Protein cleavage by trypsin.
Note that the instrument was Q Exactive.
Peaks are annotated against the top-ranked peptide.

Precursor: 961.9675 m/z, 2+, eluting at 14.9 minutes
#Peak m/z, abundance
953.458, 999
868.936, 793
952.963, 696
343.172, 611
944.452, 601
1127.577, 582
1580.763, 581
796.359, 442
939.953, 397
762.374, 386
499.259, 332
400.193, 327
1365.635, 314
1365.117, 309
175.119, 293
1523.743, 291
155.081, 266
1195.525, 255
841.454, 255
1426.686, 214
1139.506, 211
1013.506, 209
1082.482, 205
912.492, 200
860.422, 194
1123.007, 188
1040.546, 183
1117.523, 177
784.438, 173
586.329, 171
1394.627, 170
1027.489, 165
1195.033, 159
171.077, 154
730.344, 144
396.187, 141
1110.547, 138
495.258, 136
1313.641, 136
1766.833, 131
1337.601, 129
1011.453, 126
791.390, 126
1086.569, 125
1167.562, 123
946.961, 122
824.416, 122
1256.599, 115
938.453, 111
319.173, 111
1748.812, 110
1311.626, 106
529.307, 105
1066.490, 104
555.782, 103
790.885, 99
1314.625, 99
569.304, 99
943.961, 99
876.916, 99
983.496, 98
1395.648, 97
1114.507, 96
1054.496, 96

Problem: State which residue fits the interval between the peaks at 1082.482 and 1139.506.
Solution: Delta = 57.024; match: glycine (G) (residue mass 57.021).

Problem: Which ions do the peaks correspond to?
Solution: 175.12 [y_1+ +R], 319.17 [y_3+ +GS], 529.31 [y_5+ +PI], 586.33 [y_6+ +G], 841.45 [y_9+ +GPT], 912.49 [y_10+ +A], 1040.55 [y_12+ +GA], 1127.58 [y_13+ +S], 1313.64 [y_15+ +GE], 1426.69 [y_16+ +P(+15.99)], 1523.74 [y_17+ +P], 762.37 [y_17++], 1580.76 [y_18+ +G], 790.89 [y_18++], 868.94 [y_19++ +R], 343.17 [b_3+ +GER], 400.19 [b_4+ +G], 796.36 [b_8+], 1011.45 [b_11+ +SGA], 1082.48 [b_12+ +A], 1139.51 [b_13+ +G], 1337.60 [b_15+ +PT], 1394.63 [b_16+ +G], 1748.81 [b_20+], 569.30 [y_6-NH3+], 1110.55 [y_13-NH3+], 555.78 [y_13-NH3++], 860.42 [y_19-NH3++], 1054.50 [a_12+], 952.96 [p-H2O++], 953.46 [p-NH3++], 155.08 [int GP], 171.08 [int P(+15.99)G], 791.39 [y_18++ isotope]

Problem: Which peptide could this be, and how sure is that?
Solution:
1. GERGPP(+15.99)GESGAAGPTGPIGSR 90%

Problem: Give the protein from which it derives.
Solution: Collagen alpha-2(I) chain (COL1A2, P08123), residues 589 to 609.

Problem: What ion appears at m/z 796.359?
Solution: m/z 796.359: b_8+, the first 8 residues (GERGPPGE), charge 1+.

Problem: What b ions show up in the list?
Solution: b3, b4, b8, b11, b12, b13, b15, b16 and b20.